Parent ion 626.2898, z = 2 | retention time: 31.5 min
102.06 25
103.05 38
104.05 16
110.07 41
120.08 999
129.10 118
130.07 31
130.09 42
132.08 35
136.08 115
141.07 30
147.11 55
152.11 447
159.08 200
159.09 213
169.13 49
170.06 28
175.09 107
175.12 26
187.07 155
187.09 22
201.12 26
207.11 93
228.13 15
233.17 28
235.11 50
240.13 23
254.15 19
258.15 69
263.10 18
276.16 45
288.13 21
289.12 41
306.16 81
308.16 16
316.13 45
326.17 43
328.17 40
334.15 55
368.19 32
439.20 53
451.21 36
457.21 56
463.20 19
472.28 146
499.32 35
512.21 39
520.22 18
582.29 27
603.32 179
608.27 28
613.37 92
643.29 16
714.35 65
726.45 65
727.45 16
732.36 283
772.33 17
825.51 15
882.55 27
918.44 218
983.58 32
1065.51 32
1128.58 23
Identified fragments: imm(E) = 102.06 | imm(M) = 104.05 | imm(F) = 120.08 | y1-H2O = 129.10 | y1-NH3 = 130.09 | y1 = 147.11 | a2 = 159.08 | imm(W) = 159.09 | b2 = 187.07 | y2-H2O = 258.15 | y2 = 276.16 | int. K[Crotonyl]E-H2O = 308.16 | b3-H2O = 316.13 | int. K[Crotonyl]E = 326.17 | int. MK[Crotonyl] = 328.17 | int. EMK[Crotonyl]-H2O = 439.20 | y6-NH3(2+) = 451.21 | int. EMK[Crotonyl] = 457.21 | int. FWE = 463.20 | y3 = 472.28 | b4 = 520.22 | y4 = 603.32 | int. WEMK[Crotonyl] = 643.29 | y5-H2O = 714.35 | y5 = 732.36 | y6 = 918.44 | y7 = 1065.51
Plausible peptides:
1. DAFWEMK[Crotonyl]EK (99%)
PTMs: crotonylation on K7 | Calculated monoisotopic mass: 1250.5642 Da | Precursor mass error: +0.7 ppm | Matched intensity: 63% | Bonds covered: 7 of 8 | Precursor neutral mass: 1250.565 Da | Residues whose order the peaks leave open: D1-A2

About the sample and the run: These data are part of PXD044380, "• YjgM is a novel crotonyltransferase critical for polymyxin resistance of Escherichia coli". This sample is of Escherichia coli origin. Sample conditions: material: whole-cell protein; genotype: wild type; extract: crotonyl-lysine peptide enrichment. Enzymatic digestion was performed using trypsin. How were the spectra acquired? On Q Exactive, using HCD.